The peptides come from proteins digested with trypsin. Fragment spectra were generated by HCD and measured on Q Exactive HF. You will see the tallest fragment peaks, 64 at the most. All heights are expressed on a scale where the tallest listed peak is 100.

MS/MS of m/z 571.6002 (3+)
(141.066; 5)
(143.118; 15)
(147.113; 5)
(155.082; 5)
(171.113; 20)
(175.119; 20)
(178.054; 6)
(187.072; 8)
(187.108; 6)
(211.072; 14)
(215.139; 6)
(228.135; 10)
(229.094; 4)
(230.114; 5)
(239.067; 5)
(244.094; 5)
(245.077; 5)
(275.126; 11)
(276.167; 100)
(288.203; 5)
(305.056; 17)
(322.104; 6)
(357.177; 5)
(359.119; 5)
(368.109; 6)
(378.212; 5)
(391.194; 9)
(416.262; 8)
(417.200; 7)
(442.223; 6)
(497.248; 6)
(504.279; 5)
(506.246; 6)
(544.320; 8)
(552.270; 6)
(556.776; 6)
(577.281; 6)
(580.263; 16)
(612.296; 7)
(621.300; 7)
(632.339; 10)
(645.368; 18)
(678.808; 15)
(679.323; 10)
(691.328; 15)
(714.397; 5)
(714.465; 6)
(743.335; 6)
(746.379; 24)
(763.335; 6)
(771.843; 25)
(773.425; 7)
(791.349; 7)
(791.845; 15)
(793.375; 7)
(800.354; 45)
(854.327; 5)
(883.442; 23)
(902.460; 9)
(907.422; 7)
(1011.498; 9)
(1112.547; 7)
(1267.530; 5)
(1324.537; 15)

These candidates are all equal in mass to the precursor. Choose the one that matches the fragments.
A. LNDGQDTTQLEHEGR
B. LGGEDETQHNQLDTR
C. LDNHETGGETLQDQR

Answer: B (LGGEDETQHNQLDTR).

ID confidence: very high
Peak annotations:
276.167  y2
800.354  y14^2
771.843  y13^2
746.379  y6
883.442  y7
175.119  y1
171.113  b2
143.118  a2
791.845  y14-17^2
678.808  y11^2
632.339  y5
228.135  b3
1011.498  y8
391.194  y3
187.072  int(GE)
791.349  y14-18^2
1112.547  y9
612.296  y10-18^2
621.300  y10^2
556.776  y9^2
763.335  y13-17^2
442.223  y7^2
743.335  y12^2
497.248  y8-18^2
245.077  int(ED)
359.119  int(GGED)
504.279  y4
230.114  int(TQ)
244.094  int(GGE)
357.177  b4
Probable co-eluting peptide: HHAAYVNNLNATEEK [z=3] - y1 147.113, b2 275.126, b4 417.200, y4 506.246, y5 577.281, b5 580.263, y6 691.328, b7 793.375, b8 907.422